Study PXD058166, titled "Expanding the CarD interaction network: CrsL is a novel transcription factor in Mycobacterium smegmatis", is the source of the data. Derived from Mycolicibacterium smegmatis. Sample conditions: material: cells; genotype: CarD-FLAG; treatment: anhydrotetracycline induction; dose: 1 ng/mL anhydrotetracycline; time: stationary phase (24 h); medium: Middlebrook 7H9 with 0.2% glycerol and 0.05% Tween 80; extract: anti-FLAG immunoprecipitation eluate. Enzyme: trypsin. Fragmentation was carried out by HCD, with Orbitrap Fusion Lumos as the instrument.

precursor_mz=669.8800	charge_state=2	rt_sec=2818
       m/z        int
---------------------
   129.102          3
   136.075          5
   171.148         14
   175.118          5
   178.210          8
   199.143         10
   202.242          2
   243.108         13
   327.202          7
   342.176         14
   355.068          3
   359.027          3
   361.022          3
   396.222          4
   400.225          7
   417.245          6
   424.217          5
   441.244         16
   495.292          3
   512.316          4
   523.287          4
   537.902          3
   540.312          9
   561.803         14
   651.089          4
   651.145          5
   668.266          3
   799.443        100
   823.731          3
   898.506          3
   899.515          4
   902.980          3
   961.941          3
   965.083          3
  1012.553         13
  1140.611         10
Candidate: VVQNVPWVLER
Probability correct: 0.99
Other contenders: none close
Modifications: none | Monoisotopic mass: 1337.7456 Da | Matched intensity: 81% | Protein match: Xanthine/uracil permease (MSMEI_1255, I7G3I6) | Protein positions: 476-486 | Observed mass: 1337.745 Da
Annotation: y1 +R 175.118, y3 +LE 417.245, y6 +PWV 799.443, y6^2 400.225, y7 +V 898.506, y8 +N 1012.553, y9 +Q 1140.611, b2 +VV 199.143, b3 +Q 327.202, b4 +N 441.244, b5 +V 540.312, y9-H2O^2 561.803, b4-NH3 424.217, b5-NH3 523.287, a2 171.148, a5 512.316, internal-QN 243.108, internal-VQN 342.176, y7 iso1 899.515